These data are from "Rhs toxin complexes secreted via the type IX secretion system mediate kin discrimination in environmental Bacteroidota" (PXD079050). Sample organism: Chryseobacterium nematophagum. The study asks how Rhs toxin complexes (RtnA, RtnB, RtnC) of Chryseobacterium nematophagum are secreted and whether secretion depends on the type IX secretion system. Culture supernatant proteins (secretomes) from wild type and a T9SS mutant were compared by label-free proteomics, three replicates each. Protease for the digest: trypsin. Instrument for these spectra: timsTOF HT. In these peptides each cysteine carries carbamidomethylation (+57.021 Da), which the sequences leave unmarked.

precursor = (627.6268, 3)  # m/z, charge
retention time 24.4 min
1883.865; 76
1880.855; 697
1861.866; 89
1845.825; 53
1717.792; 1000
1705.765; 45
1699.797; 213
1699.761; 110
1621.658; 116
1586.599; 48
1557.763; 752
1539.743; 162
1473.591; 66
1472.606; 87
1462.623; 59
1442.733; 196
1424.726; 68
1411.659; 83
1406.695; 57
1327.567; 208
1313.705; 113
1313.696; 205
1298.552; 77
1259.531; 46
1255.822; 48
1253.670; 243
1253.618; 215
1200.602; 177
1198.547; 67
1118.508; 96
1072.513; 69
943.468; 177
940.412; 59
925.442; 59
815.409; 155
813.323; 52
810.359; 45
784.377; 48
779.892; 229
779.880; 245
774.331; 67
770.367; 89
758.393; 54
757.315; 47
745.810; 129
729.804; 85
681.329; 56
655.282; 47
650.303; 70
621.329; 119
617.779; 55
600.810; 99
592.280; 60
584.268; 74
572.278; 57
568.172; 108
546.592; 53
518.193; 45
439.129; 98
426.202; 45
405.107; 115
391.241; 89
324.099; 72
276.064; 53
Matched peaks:
391.241 → y3
621.329 → y5
758.393 → y6
815.409 → y7
943.468 → y8
1072.513 → y9
1200.602 → y10
600.810 → y10^2
1313.696 → y11
1442.733 → y12
1557.763 → y13
1717.792 → y14
324.099 → b2
439.129 → b3
568.172 → b4
745.810 → b12^2
1621.658 → b13
1424.726 → y12-18
1539.743 → y13-18
1699.761 → y14-18
1472.606 → b12-18
1473.591 → b12-17
1880.855 → prec
276.064 → internal-CD
405.107 → internal-CDE
518.193 → internal-CDEL
Possible peptides:
- YCDELKEQGHTEMIK (near certain, 99%)
Mods: only the fixed ones
Calculated monoisotopic mass: 1879.8444 Da
Error: +7.5 ppm
Matched intensity: 60%
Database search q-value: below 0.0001
Neutral mass: 1879.859 Da
Stretches of unproven order: T11-E12, I14-K15